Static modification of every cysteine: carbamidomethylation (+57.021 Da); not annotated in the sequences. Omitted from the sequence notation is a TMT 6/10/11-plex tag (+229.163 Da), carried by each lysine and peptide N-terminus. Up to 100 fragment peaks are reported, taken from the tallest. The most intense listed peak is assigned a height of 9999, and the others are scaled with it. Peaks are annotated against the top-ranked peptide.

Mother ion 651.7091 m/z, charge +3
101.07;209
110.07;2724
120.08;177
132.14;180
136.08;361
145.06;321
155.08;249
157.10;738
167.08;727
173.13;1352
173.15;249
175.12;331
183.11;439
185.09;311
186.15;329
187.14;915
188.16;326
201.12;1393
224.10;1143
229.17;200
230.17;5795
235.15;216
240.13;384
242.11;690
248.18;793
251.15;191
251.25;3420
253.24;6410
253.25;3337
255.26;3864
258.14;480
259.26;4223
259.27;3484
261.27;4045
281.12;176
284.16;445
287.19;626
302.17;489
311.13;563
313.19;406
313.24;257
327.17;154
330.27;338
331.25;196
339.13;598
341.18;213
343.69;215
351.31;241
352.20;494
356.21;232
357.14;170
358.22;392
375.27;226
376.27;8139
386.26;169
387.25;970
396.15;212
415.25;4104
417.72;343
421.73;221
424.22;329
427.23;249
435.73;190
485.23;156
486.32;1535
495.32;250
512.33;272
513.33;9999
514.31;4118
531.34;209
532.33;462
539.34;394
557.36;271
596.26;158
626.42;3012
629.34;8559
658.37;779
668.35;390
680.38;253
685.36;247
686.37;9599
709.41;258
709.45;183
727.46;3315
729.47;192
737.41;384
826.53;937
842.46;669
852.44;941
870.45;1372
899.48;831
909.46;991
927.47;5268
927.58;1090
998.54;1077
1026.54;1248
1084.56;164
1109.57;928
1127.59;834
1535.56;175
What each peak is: y1 (376.27), y2 (513.33), y3 (626.42), y4 (727.46), y5 (826.53), y6 (927.58), b1 (287.19), b2 (415.25), b3 (514.31), b4 (629.34), b5 (686.37), b7 (870.45), b8 (927.47), b9 (1026.54), b10 (1127.59), y2-H2O (495.32), y4-H2O (709.45), b5-H2O (668.35), b7-H2O (852.44), b8-H2O (909.46), b10-H2O (1109.57), a2 (387.25), a3 (486.32), a5 (658.37), a7 (842.46), a8 (899.48), a9 (998.54), internal SG (145.06), internal GP (155.08), internal GV (157.10), internal PS-H2O (167.08), internal VT-CO (173.13), internal VT-H2O (183.11), internal PS (185.09), internal VT (201.12), internal GPS-H2O (224.10), internal GVT-H2O (240.13), internal GPS (242.11), internal LH (251.15), internal GVT (258.14), internal TVT-H2O (284.16), internal TVT (302.17), internal PSGV (341.18), internal TLH (352.20), internal N(+0.98)GPS (357.14), Q immonium (101.07), H immonium (110.07), cleaved tag (230.17)
Matches:
1. GQVN(+0.98)GPSGVTVTLHK, confident
Monoisotopic mass: 1952.1097 Da
Error: -2.1 ppm
Cleavages seen: 13 of 14
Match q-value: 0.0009
Protein: Uncharacterized protein (MGAL_10B093466, A0A8B6BXC1)
Neutral mass: 1952.105 Da
Order not fixed by the main ion series: P6-S7

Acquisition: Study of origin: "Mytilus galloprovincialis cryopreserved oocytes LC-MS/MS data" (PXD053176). Origin (species): Mytilus galloprovincialis. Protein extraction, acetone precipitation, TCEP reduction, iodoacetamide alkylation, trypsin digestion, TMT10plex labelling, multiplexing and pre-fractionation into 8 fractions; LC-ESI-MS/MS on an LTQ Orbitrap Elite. Conditions of this sample: material: oocytes; multiplexed conditions: seawater control, DMSO 1.5 M, ethylene glycol 1.5 M, each cryoprotectant with flash freezing or monitored slow freezing; fraction: 5. Enzymatic digestion was performed using trypsin. The instrument in this experiment was LTQ Orbitrap Elite.